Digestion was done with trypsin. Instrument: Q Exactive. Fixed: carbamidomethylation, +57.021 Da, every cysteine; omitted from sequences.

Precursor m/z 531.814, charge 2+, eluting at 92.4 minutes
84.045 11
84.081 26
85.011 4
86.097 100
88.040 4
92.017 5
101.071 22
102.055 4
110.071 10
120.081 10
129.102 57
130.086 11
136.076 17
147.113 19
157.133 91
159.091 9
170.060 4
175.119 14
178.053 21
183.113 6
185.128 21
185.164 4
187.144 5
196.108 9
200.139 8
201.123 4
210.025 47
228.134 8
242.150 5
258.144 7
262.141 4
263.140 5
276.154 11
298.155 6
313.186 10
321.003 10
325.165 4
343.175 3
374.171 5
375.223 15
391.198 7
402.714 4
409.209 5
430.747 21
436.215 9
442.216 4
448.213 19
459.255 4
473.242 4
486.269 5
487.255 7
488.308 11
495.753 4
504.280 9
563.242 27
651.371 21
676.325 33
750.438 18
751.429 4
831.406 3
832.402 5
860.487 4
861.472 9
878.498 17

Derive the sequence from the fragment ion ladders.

The neutral mass is 1061.613 Da for the 2+ precursor at m/z 531.814.

y series (read from the C-terminus; start 19.018, water plus a proton):
y1 147.113: +128.095 = K
y2 276.154: +129.041 = E
y3 375.223: +99.069 = V
y4 488.308: +113.085 = L/I
y5 651.371: +163.063 = Y
y6 750.438: +99.067 = V
y7 878.498: +128.060 = Q
Last y ion to MH+: 184.12 = a gap (could be A + L/I, in either order)

b series, read from the N-terminus, beginning at a proton (1.007):
b2 185.128: +184.121 = a gap (could be A + L/I, in either order)
b3 313.186: +128.058 = Q

These singly charged ions give only part of the sequence: (184.121 Da)QVYLVEK. Leu and Ile weigh the same, so both are written L.

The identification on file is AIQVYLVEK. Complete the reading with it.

184.121 Da is AI, whose residues add up to 184.121.
Its calculated mass is 1061.612 Da, and the precursor gives 1061.613.

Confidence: very high
Matched peaks: 147.113 -> y1, 276.154 -> y2, 375.223 -> y3, 488.308 -> y4, 651.371 -> y5, 750.438 -> y6, 878.498 -> y7, 185.128 -> b2, 313.186 -> b3, 129.102 -> y1-H2O, 130.086 -> y1-NH3, 258.144 -> y2-H2O, 860.487 -> y7-H2O, 861.472 -> y7-NH3, 430.747 -> y7-H2O++, 157.133 -> a2, 200.139 -> QV-CO internal, 228.134 -> QV internal, 242.150 -> IQ internal, 263.140 -> VY internal, 391.198 -> QVY internal, 504.280 -> IQVY internal, 84.045 -> Imm-E-H2O, 84.081 -> Imm-K-NH3, 86.097 -> Imm-L/I, 101.071 -> Imm-Q, 102.055 -> Imm-E, 136.076 -> Imm-Y